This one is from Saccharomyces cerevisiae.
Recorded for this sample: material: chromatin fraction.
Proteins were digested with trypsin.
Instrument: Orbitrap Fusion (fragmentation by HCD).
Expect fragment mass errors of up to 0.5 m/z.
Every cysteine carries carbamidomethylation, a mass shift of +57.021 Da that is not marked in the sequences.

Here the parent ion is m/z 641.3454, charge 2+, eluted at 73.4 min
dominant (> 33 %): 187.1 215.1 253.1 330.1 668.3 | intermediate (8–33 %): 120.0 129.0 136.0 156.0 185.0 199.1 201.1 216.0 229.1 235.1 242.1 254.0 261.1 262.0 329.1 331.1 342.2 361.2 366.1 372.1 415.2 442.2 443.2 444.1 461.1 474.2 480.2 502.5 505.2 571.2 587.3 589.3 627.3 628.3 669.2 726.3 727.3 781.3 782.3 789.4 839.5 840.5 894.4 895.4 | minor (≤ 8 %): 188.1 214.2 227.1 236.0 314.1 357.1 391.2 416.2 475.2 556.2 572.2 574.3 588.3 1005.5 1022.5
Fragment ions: y1 = 156.0; y2 = 253.1; y3 = 366.1; y4 = 480.2; y5 = 627.3; y5^2+ = 314.1; y6 = 726.3; y7 = 839.5; b2 = 215.1; b3 = 330.1; b4 = 443.2; b5 = 556.2; y2-H2O = 235.1; a2 = 187.1; a4 = 415.2; imm. F = 120.0; b4 isotope = 444.1
Ranking:
1. DVDIIVFNIPH, probability 0.99
PTMs: none
Precursor mass error: -0.2 ppm
Share of listed intensity explained: 47%
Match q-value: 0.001
Taxon: Saccharomyces cerevisiae
Observed mass: 1280.676 Da
Stretches of unproven order: D1-V2